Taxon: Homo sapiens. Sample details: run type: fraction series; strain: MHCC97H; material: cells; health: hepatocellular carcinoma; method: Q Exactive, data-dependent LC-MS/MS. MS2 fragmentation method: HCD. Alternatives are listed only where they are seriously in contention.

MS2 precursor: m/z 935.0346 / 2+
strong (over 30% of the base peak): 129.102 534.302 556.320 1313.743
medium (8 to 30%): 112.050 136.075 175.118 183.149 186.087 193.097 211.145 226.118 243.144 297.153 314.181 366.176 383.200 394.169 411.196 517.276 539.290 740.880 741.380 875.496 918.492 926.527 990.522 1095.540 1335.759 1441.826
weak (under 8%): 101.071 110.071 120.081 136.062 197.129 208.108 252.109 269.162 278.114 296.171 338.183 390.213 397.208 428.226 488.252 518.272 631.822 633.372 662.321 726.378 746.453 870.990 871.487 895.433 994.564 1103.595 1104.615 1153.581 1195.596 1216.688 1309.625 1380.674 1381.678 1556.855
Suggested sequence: KNANKPLLDEIVPVYR (high)
Chemical formula: C85H141N23O24 | Precursor error: +1.4 ppm | Cleavages seen: 13 of 15 | Protein: Golgi resident protein GCP60 (ACBD3, Q9H3P7) | Position in protein: 469-484 | Protein's organism: Homo sapiens | Observed mass: 1868.055 Da | Residues whose order the peaks leave open: P13-V14
Annotated peaks: 175.118 y1, 338.183 y2, 534.302 y4, 633.372 y5, 746.453 y6, 875.496 y7, 990.522 y8, 1216.688 y10, 1313.743 y11, 1441.826 y12, 870.990 y15++, 243.144 b2, 314.181 b3, 428.226 b4, 556.320 b5, 994.564 b9, 1335.759 b12, 517.276 y4-NH3, 226.118 b2-NH3, 296.171 b3-H2O, 297.153 b3-NH3, 411.196 b4-NH3, 539.290 b5-NH3, 183.149 internal PL-CO, 186.087 internal NA, 197.129 internal VP, 211.145 internal PL, 136.075 immonium Y, 871.487 y15++ M+1